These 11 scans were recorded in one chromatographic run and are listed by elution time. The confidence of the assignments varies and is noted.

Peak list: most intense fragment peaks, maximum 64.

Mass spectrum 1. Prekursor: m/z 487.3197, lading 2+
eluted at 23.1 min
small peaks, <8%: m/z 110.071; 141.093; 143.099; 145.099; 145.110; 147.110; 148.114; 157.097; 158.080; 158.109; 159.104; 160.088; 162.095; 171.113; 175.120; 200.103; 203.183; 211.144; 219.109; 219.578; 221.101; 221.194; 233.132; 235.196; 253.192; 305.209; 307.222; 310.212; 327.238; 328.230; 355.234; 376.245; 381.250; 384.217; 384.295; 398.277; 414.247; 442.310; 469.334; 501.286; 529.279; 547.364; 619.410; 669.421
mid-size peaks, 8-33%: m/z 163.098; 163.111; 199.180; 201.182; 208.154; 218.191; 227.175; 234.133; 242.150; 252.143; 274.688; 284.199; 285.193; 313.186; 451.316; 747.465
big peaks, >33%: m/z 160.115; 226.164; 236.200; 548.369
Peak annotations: y1 (451.316), y2 (548.369), y3 (619.410), y5 (747.465), b2 (227.175), b3 (284.199), b4 (355.234), a2 (199.180), a4 (327.238)
Peptide candidates:
1) ILGAAPK[+304.2054] 0.95
Residues whose order the peaks leave open: none

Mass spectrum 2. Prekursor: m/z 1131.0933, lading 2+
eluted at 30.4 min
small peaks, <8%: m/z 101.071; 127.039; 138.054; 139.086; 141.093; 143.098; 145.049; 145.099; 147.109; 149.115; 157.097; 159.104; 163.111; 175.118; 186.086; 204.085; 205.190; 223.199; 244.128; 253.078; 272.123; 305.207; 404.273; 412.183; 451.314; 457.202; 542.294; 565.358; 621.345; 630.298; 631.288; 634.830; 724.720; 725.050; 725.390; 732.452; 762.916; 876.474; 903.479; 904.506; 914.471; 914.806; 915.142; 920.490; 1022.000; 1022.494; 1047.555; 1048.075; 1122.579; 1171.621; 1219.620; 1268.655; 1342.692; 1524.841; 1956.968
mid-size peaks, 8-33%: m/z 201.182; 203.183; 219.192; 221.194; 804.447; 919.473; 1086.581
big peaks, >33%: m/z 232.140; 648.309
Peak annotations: y1 (451.314), y2 (565.358), y8 (1342.692), b4 (804.447), b5 (919.473), prec-NH3++ (1122.579), imm(Q) (101.071)
Peptide candidates:
1) [+304.2054]-REVDDQMYNIQNK[+304.2054] 0.55
2) something unlisted 0.45

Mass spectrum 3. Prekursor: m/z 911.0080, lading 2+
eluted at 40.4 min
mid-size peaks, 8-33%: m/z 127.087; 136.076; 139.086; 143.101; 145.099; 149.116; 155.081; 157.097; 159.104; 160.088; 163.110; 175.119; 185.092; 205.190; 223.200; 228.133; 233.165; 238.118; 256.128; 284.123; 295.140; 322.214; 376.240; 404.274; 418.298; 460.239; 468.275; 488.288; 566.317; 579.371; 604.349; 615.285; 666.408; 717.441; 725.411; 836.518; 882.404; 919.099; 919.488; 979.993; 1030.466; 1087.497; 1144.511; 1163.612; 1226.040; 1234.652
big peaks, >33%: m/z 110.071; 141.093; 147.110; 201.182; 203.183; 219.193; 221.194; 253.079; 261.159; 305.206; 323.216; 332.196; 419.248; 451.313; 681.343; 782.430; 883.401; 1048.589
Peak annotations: y1 (451.313), y3 (579.371), y4 (666.408), y6 (836.518), y8 (1048.589), y9 (1163.612), y10 (1234.652), b2 (261.159), b3 (332.196), b5 (488.288), a2 (233.165)
Peptide candidates:
1) FLAVGVADPDAVSGAK[+304.2054] 0.99
From protein: Fibronectin type-III domain-containing protein (C7M84_009145, A0A3R7PHX2)
Residues whose order the peaks leave open: F1-L2, V4-G5, P9-D10, A11-V12, G14-A15

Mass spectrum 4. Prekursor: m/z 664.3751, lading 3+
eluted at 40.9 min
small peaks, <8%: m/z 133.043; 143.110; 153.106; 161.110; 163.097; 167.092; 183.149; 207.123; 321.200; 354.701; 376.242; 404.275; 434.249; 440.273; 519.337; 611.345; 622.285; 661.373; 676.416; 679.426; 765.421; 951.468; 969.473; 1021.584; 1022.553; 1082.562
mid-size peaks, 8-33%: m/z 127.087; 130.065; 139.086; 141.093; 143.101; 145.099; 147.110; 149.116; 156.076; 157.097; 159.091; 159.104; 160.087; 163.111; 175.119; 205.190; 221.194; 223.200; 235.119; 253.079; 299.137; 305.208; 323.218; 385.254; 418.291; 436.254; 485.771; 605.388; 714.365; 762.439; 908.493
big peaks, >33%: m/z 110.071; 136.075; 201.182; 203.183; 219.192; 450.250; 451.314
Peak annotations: y3 (679.426), y5 (908.493), y6 (1021.584), b1 (418.291), b2 (519.337), b4 (762.439), b5++ (450.250), b6++ (485.771), imm(H) (110.071), imm(W) (159.091), whole tag (305.208)
Peptide candidates:
1) [+304.2054]-ITWGHAINDK[+304.2054]DL 0.99
From protein: Menorin-like domain-containing protein (C7M84_022427, A0A3R7MJI6)
Cleavage: one end was not made by the enzyme
Residues whose order the peaks leave open: W3-G4, N8-D9, K10-L12

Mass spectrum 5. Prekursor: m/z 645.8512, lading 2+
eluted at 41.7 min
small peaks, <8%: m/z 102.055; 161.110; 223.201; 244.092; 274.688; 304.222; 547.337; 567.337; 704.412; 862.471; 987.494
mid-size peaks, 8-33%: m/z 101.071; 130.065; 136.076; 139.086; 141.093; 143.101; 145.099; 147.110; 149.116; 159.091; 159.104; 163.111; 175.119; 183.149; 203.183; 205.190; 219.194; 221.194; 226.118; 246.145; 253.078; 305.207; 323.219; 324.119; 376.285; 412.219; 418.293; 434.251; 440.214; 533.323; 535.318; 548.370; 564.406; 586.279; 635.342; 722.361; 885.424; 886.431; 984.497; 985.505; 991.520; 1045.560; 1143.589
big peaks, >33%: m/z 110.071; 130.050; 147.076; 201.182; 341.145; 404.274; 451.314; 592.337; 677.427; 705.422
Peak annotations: y1 (147.076), y2 (246.145), y5 (586.279), b1 (404.274), b2 (535.318), b3 (592.337), b4 (705.422), b7 (1045.560), y1-NH3 (130.050), a1 (376.285), a4 (677.427), internal PQD (341.145), internal PQDV (440.214), imm(Q) (101.071)
Peptide candidates:
1) [+304.2054]-VMGIPQDVQ 0.99
From protein: Alpha glucosidase (glu, Q9NFY8)
Cleavage: one end was not made by the enzyme
Residues whose order the peaks leave open: P5-D7

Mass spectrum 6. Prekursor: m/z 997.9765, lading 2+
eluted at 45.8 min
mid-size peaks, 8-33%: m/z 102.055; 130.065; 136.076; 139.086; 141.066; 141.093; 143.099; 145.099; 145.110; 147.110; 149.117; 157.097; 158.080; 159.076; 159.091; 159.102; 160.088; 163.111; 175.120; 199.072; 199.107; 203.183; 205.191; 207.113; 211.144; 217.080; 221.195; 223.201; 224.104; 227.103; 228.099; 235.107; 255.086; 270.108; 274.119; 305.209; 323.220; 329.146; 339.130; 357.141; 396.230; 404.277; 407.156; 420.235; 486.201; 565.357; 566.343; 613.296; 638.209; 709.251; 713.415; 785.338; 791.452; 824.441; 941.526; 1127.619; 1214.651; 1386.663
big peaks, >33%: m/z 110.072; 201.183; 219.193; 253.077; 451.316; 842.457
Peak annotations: y1 (451.316), y2 (566.343), y3 (713.415), y4 (842.457), y5 (941.526), y6 (1127.619), y7 (1214.651), y9 (1386.663), b2 (217.080), y4-H2O (824.441), b2-H2O (199.072), b3-H2O (270.108), b4-H2O (357.141), a1 (102.055), internal FSGD (407.156), imm(W) (159.091)
Peptide candidates:
1) ESASFSGDSWVEFDK[+304.2054] 0.90
From protein: Putative basement membrane-specific heparan sulfate proteoglycan core protein isoform X11 (C7M84_005268, A0A3R7SUV3)
Residues whose order the peaks leave open: E1-S2, A3-S6, G7-D8

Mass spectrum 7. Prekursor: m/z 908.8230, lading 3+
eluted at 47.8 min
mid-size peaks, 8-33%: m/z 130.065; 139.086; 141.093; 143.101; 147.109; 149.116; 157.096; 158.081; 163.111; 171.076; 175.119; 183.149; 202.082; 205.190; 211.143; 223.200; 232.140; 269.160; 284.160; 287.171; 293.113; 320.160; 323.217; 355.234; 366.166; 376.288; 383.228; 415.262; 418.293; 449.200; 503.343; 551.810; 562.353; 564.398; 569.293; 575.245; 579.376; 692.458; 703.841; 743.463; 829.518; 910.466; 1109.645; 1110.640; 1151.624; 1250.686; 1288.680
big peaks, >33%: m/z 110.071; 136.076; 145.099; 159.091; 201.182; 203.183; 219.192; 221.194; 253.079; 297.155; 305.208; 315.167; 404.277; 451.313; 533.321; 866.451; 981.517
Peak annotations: y1 (451.313), y2 (579.376), y3 (692.458), y4 (829.518), y4++ (415.262), y7++ (551.810), y9 (1288.680), y13++ (866.451), b1 (404.277), b2 (533.321), b4 (743.463), b9 (1250.686), y2-NH3 (562.353), a1 (376.288), imm(H) (110.071), imm(Y) (136.076), imm(W) (159.091)
Peptide candidates:
1) [+304.2054]-VEPIYSSLGWADTGDHLQK[+304.2054] 0.99
From protein: Glutamyl aminopeptidase (C7M84_015081, A0A423SRS7)
Cleavage: one end was not made by the enzyme
Residues whose order the peaks leave open: P3-I4, Y5-S6, S7-G9, A11-D12, T13-D15

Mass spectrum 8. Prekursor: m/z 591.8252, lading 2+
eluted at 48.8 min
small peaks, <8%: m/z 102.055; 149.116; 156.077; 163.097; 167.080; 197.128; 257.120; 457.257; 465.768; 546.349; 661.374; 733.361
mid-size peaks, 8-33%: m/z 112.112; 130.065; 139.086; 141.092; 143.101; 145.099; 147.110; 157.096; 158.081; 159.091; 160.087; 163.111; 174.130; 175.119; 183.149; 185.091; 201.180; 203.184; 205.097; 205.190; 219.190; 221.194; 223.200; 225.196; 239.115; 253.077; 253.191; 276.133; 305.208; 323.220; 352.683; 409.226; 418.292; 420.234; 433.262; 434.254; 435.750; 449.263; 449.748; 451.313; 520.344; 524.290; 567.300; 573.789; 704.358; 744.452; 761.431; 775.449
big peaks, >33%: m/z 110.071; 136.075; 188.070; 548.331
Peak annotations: y1 (205.097), y2 (276.133), b2 (449.263), b3 (548.331), b5 (744.452), imm(Y) (136.075), imm(W) (159.091)
Peptide candidates:
1) [+304.2054]-SGVPVYAW 0.65
2) something unlisted 0.35

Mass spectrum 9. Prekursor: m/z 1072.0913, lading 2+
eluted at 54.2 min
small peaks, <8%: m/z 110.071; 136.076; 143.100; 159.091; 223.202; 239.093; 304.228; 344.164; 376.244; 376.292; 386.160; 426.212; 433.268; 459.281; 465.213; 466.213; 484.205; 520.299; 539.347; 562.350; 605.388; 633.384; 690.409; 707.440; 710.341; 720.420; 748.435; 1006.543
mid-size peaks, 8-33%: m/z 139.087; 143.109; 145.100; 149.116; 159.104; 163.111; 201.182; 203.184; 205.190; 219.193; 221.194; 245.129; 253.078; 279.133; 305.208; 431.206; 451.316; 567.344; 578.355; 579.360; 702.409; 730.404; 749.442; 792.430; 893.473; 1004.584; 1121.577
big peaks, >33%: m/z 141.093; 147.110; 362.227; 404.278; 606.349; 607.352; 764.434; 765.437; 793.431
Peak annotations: y1 (451.316), y3 (707.440), b1 (404.278), b2 (567.344), b3 (730.404), b4 (893.473), b5 (1006.543), b6 (1121.577), y2-NH3 (562.350), y3-NH3 (690.409), a1 (376.292), a2 (539.347), a3 (702.409), imm(Y) (136.076), imm(W) (159.091)
Peptide candidates:
1) [+304.2054]-VYYYLDW[+15.9949]IQQK[+304.2054] 0.75
2) something unlisted 0.25

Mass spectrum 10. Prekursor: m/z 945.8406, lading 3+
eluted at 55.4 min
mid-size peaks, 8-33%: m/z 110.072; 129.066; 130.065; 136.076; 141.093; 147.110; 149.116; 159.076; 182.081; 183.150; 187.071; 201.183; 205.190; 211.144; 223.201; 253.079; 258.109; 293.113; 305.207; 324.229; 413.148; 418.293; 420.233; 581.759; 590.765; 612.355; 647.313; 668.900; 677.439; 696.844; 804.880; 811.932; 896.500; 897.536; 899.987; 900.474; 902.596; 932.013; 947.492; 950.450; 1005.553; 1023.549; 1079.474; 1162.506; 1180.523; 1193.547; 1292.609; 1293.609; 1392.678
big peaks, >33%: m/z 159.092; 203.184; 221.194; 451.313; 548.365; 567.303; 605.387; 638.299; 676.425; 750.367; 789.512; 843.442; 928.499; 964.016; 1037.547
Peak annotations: y1 (182.081), b5++ (612.355), b6++ (668.900), b9++ (843.442), b10++ (899.987), b11++ (928.499), b12++ (964.016), y2-H2O (293.113), imm(Y) (136.076)
Peptide candidates:
1) [+304.2054]-EEVK[+304.2054]EIM[+15.9949]SDLGAFPIIAGEY 0.80
2) something unlisted 0.20

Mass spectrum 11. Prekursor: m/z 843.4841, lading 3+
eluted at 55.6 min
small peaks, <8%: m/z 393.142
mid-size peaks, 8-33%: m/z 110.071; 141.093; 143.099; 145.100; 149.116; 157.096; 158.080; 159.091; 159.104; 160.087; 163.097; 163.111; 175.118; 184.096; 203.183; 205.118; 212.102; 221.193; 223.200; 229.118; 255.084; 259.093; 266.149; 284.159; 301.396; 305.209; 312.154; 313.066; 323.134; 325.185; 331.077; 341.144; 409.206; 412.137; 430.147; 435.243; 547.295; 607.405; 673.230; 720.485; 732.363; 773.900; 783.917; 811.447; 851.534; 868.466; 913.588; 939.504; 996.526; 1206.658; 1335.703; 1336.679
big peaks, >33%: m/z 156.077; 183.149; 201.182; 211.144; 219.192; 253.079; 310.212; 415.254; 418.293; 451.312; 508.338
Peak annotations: y1 (451.312), y2 (508.338), y3 (607.405), y4 (720.485), y5 (851.534), b1 (418.293), b4 (811.447), b5 (868.466), b6 (939.504), b7 (996.526), b9 (1206.658), b10 (1335.703), whole tag (305.209)
Peptide candidates:
1) [+304.2054]-LTYEGAGPIEQTLMLVGK[+304.2054] 0.99
From protein: Putative aminopeptidase W07G4.4 (C7M84_016655, A0A3R7M2D5)
Cleavage: one end was not made by the enzyme
Residues whose order the peaks leave open: T2-E4, P8-I9, Q11-L13

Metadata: Origin (species): Penaeus vannamei. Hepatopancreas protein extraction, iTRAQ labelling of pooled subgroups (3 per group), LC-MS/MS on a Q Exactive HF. Experimental condition: material: hepatopancreas; treatment: white spot syndrome virus infection; time: 12 h post infection. The proteins had been digested by trypsin. MS/MS acquired on Q Exactive HF.